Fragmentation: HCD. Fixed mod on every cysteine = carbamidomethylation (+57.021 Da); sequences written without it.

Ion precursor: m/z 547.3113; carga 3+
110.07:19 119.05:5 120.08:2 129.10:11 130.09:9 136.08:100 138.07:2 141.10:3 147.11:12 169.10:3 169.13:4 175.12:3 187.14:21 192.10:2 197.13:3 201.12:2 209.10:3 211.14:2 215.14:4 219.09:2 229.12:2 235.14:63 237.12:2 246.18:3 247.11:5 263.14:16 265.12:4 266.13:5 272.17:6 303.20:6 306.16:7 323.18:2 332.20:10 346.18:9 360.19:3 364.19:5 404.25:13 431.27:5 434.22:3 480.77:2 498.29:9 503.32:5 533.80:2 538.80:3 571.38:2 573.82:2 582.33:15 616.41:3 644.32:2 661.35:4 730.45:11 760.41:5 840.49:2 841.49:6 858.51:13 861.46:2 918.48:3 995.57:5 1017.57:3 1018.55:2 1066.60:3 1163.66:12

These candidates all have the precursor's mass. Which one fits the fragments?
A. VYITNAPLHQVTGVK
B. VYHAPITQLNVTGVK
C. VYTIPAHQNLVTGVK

VYTIPAHQNLVTGVK, choice C. b and y ions with a match: 8 for A, 8 for B and 16 for C.

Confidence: 0.99
Ion assignments:
110.07: imm. H
129.10: y1-H2O
130.09: y1-NH3
136.08: imm. Y
141.10: int. PA-CO
147.11: y1
169.10: int. PA
187.14: int. TI-CO
197.13: int. TI-H2O
201.12: int. VT
209.10: int. AH
211.14: int. IP
215.14: int. TI
235.14: a2
237.12: int. YT-CO
246.18: y2
247.11: int. YT-H2O
263.14: b2
265.12: int. YT
266.13: int. HQ
303.20: y3
306.16: int. PAH
346.18: b3-H2O
364.19: b3
404.25: y4
434.22: int. PAHQ
498.29: y9^2+
503.32: y5
533.80: y10^2+
573.82: y11-NH3^2+
582.33: y11^2+
616.41: y6
661.35: int. PAHQNL
730.45: y7
840.49: y8-H2O
841.49: y8-NH3
858.51: y8
995.57: y9
1066.60: y10
1163.66: y11